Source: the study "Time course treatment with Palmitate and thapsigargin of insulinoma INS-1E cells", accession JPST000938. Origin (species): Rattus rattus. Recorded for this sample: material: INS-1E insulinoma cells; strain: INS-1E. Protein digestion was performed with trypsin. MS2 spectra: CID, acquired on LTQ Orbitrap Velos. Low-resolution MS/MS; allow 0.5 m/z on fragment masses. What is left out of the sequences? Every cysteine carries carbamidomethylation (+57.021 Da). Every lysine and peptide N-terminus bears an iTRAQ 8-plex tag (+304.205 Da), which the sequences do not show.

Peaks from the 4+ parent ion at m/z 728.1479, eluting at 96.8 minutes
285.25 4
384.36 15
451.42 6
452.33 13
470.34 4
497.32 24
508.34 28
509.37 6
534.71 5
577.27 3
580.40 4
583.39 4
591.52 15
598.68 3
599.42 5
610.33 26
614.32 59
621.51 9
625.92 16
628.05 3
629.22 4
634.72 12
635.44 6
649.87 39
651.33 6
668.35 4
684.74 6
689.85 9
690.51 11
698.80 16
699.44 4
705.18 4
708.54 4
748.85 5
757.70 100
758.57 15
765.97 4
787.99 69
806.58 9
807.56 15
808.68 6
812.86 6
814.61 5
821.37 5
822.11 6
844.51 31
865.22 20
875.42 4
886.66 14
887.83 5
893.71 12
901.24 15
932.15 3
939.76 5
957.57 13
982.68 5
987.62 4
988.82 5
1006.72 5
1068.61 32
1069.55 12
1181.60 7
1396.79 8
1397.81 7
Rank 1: FFGPDAEISQPPALSQLVSLYLGR (90%)
Modifications: only the fixed ones; Elemental formula: C128[13C]7H209N32[15N]O38; Theoretical neutral mass: 2908.5641 Da; Mass error: -0.6 ppm; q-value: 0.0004; Stretches of unproven order: G3-E7, S9-Q10, P11-L17, Y21-R24
Identified fragments: 452.33 [b1], 508.34 [y4], 509.37 [y4 iso1], 591.52 [b8^2], 599.42 [b2], 621.51 [y5], 690.51 [y6-18], 708.54 [y6], 757.70 [y14^2], 807.56 [y7], 808.68 [y7 iso1], 865.22 [y16^2], 1068.61 [b7], 1069.55 [b7 iso1], 1181.60 [b8], 1396.79 [b10], 1397.81 [b10 iso1]